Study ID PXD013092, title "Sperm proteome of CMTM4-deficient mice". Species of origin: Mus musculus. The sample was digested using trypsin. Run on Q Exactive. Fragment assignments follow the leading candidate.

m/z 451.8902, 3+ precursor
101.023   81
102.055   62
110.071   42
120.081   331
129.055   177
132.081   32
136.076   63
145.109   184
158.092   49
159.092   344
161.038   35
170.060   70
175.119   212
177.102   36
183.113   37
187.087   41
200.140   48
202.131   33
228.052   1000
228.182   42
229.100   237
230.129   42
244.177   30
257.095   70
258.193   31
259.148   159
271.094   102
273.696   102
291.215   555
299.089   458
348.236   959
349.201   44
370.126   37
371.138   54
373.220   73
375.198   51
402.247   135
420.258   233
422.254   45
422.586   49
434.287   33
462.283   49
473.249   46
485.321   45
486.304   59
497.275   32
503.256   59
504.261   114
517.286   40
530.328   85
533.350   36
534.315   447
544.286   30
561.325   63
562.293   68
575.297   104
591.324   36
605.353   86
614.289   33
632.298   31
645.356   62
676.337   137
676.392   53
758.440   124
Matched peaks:
- 175.119: y1
- 375.198: y3
- 503.256: y4
- 632.298: y5
- 244.177: b1
- 504.261: b3
- 575.297: b4
- 158.092: y1-NH3
- 614.289: y5-H2O
- 102.055: imm. E
- 120.081: imm. F
- 145.109: whole tag
Possible identities:
1. (itraq4)-VMEAFEQAER	0.90
Molecular formula: C55[13C]3H92N15[15N]O19S
Monoisotopic mass: 1352.6516 Da
Precursor error: -2.1 ppm
Share of listed intensity explained: 15%
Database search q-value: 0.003
Observed mass: 1352.649 Da
Residues whose order the peaks leave open: M2-E3, A8-E9